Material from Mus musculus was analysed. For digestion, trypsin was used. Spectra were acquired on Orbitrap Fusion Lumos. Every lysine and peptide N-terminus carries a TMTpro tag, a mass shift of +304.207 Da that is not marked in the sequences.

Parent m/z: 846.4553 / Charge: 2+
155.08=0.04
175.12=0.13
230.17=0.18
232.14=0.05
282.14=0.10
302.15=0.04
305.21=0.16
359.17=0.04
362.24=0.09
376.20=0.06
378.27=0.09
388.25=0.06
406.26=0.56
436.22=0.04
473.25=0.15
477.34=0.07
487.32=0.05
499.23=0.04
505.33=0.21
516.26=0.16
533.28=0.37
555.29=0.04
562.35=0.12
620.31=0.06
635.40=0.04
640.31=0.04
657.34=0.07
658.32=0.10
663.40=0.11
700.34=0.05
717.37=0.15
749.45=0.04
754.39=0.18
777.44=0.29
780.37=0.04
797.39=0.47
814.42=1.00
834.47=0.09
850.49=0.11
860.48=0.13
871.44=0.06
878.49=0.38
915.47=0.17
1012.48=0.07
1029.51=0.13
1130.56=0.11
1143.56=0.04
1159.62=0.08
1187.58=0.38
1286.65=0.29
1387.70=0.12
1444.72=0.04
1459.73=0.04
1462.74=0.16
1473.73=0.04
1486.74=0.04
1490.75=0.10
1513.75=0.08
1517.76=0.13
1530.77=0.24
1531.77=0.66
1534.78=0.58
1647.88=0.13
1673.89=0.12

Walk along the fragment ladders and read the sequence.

In neutral form, the 2+ precursor at m/z 846.4553 has a mass of 1690.896 Da.

The y series is read from the C-terminus and starts from water plus a proton (19.018):
y1 175.12: +156.10 = R
y2 232.14: +57.02 = G
y 533.28: +301.14 = a gap of unknown composition
y 620.31: +87.03 = S
y 717.37: +97.06 = P
y 814.42: +97.05 = P
y 915.47: +101.05 = T
y 1029.51: +114.04 = N
y 1130.56: +101.05 = T
y 1187.58: +57.02 = G
y 1286.65: +99.07 = V
Final y -> MH+: 405.25 = T with the terminal +304.21

Reading the b ions from the N-terminus, with a proton (1.007) as the start:
b1 406.26: +405.25 = T with the terminal +304.21
b2 505.33: +99.07 = V
b3 562.35: +57.02 = G
b4 663.40: +101.05 = T
b5 777.44: +114.04 = N
b6 878.49: +101.05 = T
b 1159.62: +281.13 = a gap of unknown composition

Putting the steps together: TVGTNTPPS(301.14 Da)GR. This is not a full sequence.

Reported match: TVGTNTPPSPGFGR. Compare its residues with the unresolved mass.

The gap of 301.14 is PGF, calculated 301.143.
Peptide mass: 1690.896 Da (calculated).

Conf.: 99%
Marked peaks: {"155.08": "internal-PG", "175.12": "y_1", "232.14": "y_2", "282.14": "internal-PPS", "302.15": "internal-PGF", "305.21": "whole tag", "359.17": "internal-PGFG", "378.27": "a_1", "406.26": "b_1", "477.34": "a_2", "487.32": "b_2-H2O", "505.33": "b_2", "516.26": "y_5-NH3", "533.28": "y_5", "562.35": "b_3", "620.31": "y_6", "635.40": "a_4", "663.40": "b_4", "700.34": "y_7-NH3", "717.37": "y_7", "749.45": "a_5", "777.44": "b_5", "797.39": "y_8-NH3", "814.42": "y_8", "850.49": "a_6", "860.48": "b_6-H2O", "878.49": "b_6", "915.47": "y_9", "1012.48": "y_10-NH3", "1029.51": "y_10", "1130.56": "y_11", "1159.62": "b_9", "1187.58": "y_12", "1286.65": "y_13"}